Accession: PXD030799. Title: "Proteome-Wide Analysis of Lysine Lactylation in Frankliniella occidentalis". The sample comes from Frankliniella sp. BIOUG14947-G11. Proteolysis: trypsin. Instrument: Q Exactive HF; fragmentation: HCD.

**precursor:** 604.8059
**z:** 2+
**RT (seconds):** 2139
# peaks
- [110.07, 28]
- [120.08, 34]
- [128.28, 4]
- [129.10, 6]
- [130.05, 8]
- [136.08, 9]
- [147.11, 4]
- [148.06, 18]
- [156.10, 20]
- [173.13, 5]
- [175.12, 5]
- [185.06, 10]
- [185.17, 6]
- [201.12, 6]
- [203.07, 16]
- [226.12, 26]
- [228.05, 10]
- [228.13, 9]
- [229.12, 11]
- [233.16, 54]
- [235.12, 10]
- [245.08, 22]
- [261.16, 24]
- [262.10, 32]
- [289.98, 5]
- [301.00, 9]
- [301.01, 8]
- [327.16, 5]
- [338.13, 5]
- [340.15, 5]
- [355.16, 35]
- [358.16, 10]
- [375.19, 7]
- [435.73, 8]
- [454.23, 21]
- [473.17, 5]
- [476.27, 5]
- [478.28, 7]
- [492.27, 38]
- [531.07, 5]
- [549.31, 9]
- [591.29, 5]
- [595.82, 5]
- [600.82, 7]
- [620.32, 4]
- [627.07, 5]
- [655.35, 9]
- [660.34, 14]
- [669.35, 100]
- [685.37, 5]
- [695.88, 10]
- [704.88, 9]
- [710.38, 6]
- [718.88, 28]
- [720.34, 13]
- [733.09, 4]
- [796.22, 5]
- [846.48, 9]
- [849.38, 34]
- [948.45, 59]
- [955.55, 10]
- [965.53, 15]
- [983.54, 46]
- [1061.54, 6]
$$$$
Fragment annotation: 120.08 Imm-F | 129.10 y1-H2O | 147.11 y1 | 233.16 a2 | 261.16 b2 | 340.15 internal VEE-H2O | 358.16 internal VEE | 476.27 y3 | 591.29 y4 | 720.34 y5 | 849.38 y6 | 948.45 y7 | 1061.54 y8
Sequence: FLVEEDK[+72.0211]EK [fairly confident]
Formula: C54H85N11O20
Mass error: +0.0 ppm
Explained intensity: 27%
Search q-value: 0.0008
Order not shown by the fragments: K7-E8